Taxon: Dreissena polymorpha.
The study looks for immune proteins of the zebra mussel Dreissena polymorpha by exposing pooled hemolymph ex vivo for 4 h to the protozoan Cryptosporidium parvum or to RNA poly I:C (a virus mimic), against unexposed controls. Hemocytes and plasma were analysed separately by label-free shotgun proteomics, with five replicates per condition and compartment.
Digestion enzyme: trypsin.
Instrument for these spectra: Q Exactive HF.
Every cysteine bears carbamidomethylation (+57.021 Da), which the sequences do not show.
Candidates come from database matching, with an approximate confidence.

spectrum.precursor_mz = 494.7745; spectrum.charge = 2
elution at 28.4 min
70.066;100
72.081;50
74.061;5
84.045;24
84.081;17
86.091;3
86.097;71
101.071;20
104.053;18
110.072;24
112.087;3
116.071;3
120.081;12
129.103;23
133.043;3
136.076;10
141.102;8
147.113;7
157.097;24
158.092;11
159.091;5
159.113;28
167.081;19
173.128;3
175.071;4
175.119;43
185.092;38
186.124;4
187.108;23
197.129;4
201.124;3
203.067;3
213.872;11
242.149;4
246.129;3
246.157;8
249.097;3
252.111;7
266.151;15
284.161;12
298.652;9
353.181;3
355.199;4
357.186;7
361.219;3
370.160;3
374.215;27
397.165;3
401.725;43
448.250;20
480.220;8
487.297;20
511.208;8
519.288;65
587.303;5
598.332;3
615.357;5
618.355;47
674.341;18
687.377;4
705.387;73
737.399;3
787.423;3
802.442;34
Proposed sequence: VSPSVASSVR
Confidence: 0.99
Other candidates: nothing close
Molecular formula: C41H73N13O15; Bond coverage: 7 of 9; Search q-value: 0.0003; From protein: Triosephosphate isomerase (DPMN_130330, A0A9D4H4Y6); Taxon: Dreissena polymorpha; Precursor neutral mass: 987.534 Da
Identified fragments: 175.12 y_1; 361.22 y_3; 448.25 y_4; 519.29 y_5; 618.36 y_6; 705.39 y_7; 802.44 y_8; 401.73 y_8^2; 187.11 b_2; 284.16 b_3; 158.09 y_1-NH3; 687.38 y_7-H2O; 266.15 b_3-H2O; 353.18 b_4-H2O; 159.11 a_2; 157.10 int. SP-CO; 167.08 int. SP-H2O; 175.07 int. SS; 185.09 int. SP; 355.20 int. PSVA; 70.07 imm P; 72.08 imm V; 112.09 imm R-NH3